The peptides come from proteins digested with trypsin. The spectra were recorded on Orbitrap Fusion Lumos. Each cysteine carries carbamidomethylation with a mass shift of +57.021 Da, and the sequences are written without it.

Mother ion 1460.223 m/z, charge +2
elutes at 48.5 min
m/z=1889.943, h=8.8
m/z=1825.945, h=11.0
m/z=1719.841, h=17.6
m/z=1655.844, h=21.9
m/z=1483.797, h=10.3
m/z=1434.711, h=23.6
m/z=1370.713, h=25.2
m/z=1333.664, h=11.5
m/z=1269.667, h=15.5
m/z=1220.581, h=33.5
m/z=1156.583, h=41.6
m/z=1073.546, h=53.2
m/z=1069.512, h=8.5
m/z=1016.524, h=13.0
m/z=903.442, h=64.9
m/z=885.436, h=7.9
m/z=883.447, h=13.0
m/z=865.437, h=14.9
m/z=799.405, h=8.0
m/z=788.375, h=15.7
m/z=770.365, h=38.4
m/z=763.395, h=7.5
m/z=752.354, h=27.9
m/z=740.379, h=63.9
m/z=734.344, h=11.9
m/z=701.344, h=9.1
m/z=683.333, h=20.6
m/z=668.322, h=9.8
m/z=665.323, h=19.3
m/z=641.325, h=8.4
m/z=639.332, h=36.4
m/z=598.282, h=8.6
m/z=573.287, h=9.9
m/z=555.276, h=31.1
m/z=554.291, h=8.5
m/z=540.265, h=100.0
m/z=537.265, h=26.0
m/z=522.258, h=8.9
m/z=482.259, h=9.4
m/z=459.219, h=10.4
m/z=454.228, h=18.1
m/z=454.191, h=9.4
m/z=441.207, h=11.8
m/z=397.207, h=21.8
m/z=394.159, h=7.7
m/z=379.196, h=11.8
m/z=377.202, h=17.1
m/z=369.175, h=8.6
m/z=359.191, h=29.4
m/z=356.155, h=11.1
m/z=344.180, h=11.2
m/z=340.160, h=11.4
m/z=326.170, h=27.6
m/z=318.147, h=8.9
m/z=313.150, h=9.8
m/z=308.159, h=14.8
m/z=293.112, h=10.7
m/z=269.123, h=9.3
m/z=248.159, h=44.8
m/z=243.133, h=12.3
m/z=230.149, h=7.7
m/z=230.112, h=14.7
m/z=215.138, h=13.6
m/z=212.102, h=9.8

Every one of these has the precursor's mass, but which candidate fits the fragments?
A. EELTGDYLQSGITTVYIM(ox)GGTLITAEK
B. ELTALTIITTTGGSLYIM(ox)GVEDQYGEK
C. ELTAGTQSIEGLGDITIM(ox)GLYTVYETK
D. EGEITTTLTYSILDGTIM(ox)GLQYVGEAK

C, i.e. ELTAGTQSIEGLGDITIM(ox)GLYTVYETK.

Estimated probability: 99%
Ions assigned:
int TQ-H2O 212.102
a2 215.138
int TQ 230.112
y2-H2O 230.149
b2 243.133
y2 248.159
int YE 293.112
int IM(ox)G 318.147
b3-H2O 326.170
b3 344.180
y3-H2O 359.191
y3 377.202
int YET 394.159
b4-H2O 397.207
b5-H2O 454.228
y4-H2O 522.258
y4 540.265
b6-H2O 555.276
b6 573.287
y5 639.332
b7-H2O 683.333
b7 701.344
y6 740.379
b8-H2O 770.365
b8 788.375
b9-H2O 883.447
y7-H2O 885.436
y7 903.442
y8 1016.524
b11-H2O 1069.512
y9 1073.546
y10-CH4SO 1156.583
y10 1220.581
y11-CH4SO 1269.667
y11 1333.664
y12-CH4SO 1370.713
y12 1434.711
y13-CH4SO 1483.797
y15-CH4SO 1655.844
y15 1719.841
y17-CH4SO 1825.945
y17 1889.943